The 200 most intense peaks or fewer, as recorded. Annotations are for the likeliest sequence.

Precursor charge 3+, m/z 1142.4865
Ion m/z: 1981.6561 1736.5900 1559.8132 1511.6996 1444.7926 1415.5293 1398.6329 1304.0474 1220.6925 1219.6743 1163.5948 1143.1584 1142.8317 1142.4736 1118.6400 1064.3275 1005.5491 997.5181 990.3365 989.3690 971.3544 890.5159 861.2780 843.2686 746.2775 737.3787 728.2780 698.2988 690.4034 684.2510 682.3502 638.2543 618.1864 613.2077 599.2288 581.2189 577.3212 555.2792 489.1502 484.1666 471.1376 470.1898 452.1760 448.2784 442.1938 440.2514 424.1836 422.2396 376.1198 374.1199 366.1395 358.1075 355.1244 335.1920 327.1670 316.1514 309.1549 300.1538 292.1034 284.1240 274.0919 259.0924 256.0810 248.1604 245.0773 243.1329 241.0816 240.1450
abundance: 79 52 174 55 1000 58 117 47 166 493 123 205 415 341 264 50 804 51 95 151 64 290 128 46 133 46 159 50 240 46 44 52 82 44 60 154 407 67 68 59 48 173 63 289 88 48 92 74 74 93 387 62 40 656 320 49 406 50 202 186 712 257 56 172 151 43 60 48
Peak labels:
241.0816,int(EE-18)
243.1329,int(IE)
245.0773,int(ED)
248.1604,y(2)
259.0924,int(EE)
309.1549,int(PQT-18)
316.1514,int(IDS)
327.1670,int(PQT)
335.1920,y(3)
358.1075,int(EMD-18)
374.1199,int(EED)
376.1198,int(EMD)
440.2514,int(PQTI)
442.1938,int(DPQT)
448.2784,y(4)
470.1898,b(5)-18
555.2792,int(PQTID)
577.3212,y(5)
599.2288,b(6)-18
690.4034,y(6)
728.2780,b(7)-18
746.2775,b(7)
890.5159,y(8)
971.3544,b(10)-18
989.3690,b(10)
1005.5491,y(9)
1118.6400,y(10)
1219.6743,y(11)
1444.7926,y(13)
1559.8132,y(14)
1981.6561,b(18)
Ranking: {"EAEGTEEGGEEEDDEEMDPQTIDSLIELSTK": "90%"}
Formula: C138H217N33O66S; Calculated mass: 3424.4359 Da; Precursor error: +0.5 ppm; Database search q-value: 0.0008; Protein: Neurosecretory protein VGF (VGF, O15240); Location: 431-461; Taxon: Homo sapiens; Observed mass: 3424.438 Da

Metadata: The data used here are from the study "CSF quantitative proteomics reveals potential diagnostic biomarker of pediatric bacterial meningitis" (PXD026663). Biological source: Homo sapiens. Protease for the digest: trypsin. The experiment used Q Exactive as its mass spectrometer. These are deconvoluted peaks, so an ion of higher charge, the precursor included, can appear at its 1+ m/z.